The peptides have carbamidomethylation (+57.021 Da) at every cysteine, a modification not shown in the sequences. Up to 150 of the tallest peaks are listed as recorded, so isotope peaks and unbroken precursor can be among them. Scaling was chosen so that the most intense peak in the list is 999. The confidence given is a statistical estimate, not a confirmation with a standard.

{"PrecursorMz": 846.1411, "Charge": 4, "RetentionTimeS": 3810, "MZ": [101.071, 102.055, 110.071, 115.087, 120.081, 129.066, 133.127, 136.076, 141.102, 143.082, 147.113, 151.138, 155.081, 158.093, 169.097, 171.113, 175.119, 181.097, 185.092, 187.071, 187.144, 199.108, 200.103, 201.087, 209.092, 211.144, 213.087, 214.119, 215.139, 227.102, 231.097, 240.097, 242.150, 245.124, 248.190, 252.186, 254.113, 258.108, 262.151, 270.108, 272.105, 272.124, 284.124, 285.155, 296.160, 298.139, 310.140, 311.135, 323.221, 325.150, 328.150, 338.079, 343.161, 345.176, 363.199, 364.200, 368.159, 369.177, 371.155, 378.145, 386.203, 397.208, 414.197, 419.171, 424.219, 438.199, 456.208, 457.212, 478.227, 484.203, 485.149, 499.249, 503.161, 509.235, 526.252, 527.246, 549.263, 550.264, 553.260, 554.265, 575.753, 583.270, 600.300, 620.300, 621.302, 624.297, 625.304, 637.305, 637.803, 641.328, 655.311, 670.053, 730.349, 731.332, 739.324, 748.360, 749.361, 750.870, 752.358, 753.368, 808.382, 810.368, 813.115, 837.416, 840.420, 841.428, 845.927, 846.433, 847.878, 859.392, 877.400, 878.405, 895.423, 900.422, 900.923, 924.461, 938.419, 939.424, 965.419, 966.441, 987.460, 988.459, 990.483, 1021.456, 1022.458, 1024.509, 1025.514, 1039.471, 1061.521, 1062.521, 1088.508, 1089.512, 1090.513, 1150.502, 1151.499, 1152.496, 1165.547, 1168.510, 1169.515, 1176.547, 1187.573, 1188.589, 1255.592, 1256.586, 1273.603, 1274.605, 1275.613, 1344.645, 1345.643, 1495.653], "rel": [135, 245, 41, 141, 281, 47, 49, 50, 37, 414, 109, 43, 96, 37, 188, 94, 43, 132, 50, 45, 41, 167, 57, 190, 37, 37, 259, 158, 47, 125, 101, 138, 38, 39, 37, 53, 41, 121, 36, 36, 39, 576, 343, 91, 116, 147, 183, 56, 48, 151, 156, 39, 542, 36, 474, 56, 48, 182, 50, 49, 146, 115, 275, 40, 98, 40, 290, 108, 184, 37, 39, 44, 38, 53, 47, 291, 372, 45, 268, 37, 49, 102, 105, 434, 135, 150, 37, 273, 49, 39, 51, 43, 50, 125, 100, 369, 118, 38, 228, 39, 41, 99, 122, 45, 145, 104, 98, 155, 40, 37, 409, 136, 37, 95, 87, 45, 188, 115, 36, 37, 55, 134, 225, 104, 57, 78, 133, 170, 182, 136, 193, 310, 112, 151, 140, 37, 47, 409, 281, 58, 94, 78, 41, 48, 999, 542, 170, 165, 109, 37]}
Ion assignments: 175.12 is y1, 262.15 is y2, 363.20 is y3, 478.23 is y4, 549.26 is y5, 620.30 is y6, 748.36 is y7, 877.40 is y8, 990.48 is y9, 1061.52 is y10, 1176.55 is y11, 1273.60 is y12, 637.31 is y12^2+, 1344.65 is y13, 900.42 is y17^2+, 810.37 is y31^4+, 143.08 is b2, 272.12 is b3, 343.16 is b4, 414.20 is b5, 837.42 is b9, 1165.55 is b12, 158.09 is y1-NH3, 245.12 is y2-NH3, 730.35 is y7-H2O, 731.33 is y7-NH3, 859.39 is y8-H2O, 1255.59 is y12-H2O, 1256.59 is y12-NH3, 254.11 is b3-H2O, 325.15 is b4-H2O, 115.09 is a2, 386.20 is a5, 141.10 is internal AP-CO, 169.10 is internal AP, 171.11 is internal PT-CO, 181.10 is internal PT-H2O, 185.09 is internal PD-CO, 187.07 is internal GE, 199.11 is internal PT, 200.10 is internal AQ, 201.09 is internal AE, 209.09 is internal EP-H2O, 213.09 is internal PD, 227.10 is internal EP, 231.10 is internal ET, 240.10 is internal QE-H2O, 258.11 is internal QE, 284.12 is internal APD, 296.16 is internal PPT, 310.14 is internal TEP-H2O, 328.15 is internal TEP, 369.18 is internal EAAP, 397.21 is internal PDAL, 424.22 is internal PPTQ, 456.21 is internal PTQE, 526.25 is internal PDALE, 527.25 is internal PTQEA, 553.26 is internal PPTQE, 624.30 is internal PPTQEA, 101.07 is Q immonium, 102.06 is E immonium, 364.20 is y3 iso1, 457.21 is internal PTQE iso1, 550.26 is y5 iso1, 554.27 is internal PPTQE iso1, 621.30 is y6 iso1, 625.30 is internal PPTQEA iso1, 637.80 is y12^2+ iso1, 749.36 is y7 iso1, 878.41 is y8 iso1, 900.92 is y17^2+ iso1, 1062.52 is y10 iso1, 1274.61 is y12 iso1, 1275.61 is y12 iso2, 1345.64 is y13 iso1
Top hit: AAEAAPPTQEAQGETEPTEQAPDALEQAADTSR selected as M+1 (0.90)
Chemical formula: C138H218N40O59
Monoisotopic mass: 3379.5288 Da
Matched intensity: 67%
Bond coverage: 20 of 32
From protein: Cell cycle and apoptosis regulator protein 2 (CCAR2, Q8N163)
Residues: 447-479
Taxon: Homo sapiens

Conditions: The biological source of the sample is Homo sapiens. Recorded for this sample: material: T lymphocyte nuclei; extract: TiO2 phosphopeptide enrichment; silac mix: resting vs IL-2 stimulated 5 min. Digest: trypsin. Fragment ions were generated by HCD.